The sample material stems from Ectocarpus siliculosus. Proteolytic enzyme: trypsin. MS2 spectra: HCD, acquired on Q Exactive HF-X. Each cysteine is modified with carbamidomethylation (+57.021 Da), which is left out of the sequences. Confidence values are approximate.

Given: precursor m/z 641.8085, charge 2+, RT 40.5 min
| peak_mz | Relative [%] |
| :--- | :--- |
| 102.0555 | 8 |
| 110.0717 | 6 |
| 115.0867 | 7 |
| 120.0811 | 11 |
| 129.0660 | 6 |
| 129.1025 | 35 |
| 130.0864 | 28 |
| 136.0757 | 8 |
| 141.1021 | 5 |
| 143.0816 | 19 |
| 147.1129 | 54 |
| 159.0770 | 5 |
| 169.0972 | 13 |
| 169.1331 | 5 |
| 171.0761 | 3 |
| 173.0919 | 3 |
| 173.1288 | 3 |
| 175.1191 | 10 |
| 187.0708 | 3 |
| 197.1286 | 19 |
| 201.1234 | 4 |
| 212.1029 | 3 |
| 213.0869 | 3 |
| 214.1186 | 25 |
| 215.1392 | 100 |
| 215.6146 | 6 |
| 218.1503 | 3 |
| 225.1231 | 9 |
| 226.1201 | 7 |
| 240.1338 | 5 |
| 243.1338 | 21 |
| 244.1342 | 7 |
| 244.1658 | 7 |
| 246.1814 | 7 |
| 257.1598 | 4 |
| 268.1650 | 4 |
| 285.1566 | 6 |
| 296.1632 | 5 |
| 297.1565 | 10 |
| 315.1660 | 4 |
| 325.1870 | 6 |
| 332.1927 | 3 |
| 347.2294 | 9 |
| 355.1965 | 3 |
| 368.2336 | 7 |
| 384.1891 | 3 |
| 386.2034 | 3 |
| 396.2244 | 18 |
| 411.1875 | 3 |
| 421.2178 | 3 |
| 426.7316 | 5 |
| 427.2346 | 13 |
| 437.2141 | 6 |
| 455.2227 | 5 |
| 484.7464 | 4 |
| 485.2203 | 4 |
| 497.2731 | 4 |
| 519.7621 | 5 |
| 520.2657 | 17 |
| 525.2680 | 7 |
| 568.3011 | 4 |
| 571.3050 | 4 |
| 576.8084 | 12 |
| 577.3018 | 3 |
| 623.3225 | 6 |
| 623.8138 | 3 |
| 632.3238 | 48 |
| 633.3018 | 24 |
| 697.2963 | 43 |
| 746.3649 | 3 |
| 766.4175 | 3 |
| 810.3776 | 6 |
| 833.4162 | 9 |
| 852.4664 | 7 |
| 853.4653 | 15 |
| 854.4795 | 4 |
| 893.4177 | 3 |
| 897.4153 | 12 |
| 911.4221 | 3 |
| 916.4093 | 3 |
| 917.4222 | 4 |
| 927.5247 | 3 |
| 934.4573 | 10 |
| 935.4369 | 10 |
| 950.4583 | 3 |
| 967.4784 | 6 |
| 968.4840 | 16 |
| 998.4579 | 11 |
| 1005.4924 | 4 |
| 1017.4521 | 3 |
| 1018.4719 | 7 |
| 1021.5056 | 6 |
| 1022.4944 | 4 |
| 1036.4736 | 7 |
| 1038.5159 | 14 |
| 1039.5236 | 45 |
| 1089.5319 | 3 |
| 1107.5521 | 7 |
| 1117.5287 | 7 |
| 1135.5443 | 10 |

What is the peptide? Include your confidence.
AAAATSIPDM[Oxidation]YR (99%)

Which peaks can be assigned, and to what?
a2 115.0867, Y immonium 136.0757, b2 143.0816, y1 175.1191, b3 214.1186, a4 257.1598, b4 285.1566, b5 386.2034, y3-CH4SO 421.2178, b6-H2O 455.2227, y3 485.2203, precursor-NH3^2 633.3018, y5 697.2963, y6 810.3776, y7-CH4SO 833.4162, y7 897.4153, y8-CH4SO 934.4573, y8 998.4579

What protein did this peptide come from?
Mitochondrial carrier protein, putative (Esi_0023_0186, D8LJ20), residues 82 to 93.

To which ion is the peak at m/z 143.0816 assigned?
You are looking at b2 at m/z 143.0816, which corresponds to the first 2 residues (AA), charge 1+.

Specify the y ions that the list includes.
y1, y3, y5, y6, y7 and y8.

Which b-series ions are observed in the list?
b2, b3, b4 and b5.